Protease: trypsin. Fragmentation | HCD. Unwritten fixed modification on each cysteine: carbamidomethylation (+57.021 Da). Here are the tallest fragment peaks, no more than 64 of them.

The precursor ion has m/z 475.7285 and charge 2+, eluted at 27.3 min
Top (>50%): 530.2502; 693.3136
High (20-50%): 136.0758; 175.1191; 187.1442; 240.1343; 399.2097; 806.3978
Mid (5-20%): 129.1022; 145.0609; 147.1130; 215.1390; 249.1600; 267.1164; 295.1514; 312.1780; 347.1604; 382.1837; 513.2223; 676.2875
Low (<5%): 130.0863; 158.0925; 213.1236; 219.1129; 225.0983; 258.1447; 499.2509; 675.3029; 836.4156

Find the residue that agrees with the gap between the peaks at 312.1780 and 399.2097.
Delta = 87.0317; match: serine (S) (residue mass 87.0320).

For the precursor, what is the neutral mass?
949.442 Da [(m/z − 1.00728) × 2].

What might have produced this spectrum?
[Carbamyl]-TLYMSHR [firm, 99%]

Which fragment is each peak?
175.12 y1
312.18 y2
399.21 y3
530.25 y4
693.31 y5
347.16 y5++
806.40 y6
145.06 b1
258.14 b2
158.09 y1-NH3
295.15 y2-NH3
382.18 y3-NH3
513.22 y4-NH3
675.30 y5-H2O
676.29 y5-NH3
240.13 b2-H2O
225.10 internal SH
136.08 Imm-Y

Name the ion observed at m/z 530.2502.
For m/z 530.2502, the assignment is y4: the last 4 residues (MSHR), charge 1+.

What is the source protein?
Extended synaptotagmin-1 (ESYT1, Q9BSJ8), residues 119 to 125.

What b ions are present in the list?
b1 and b2.

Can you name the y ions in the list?
y1, y2, y3, y4, y5 and y6.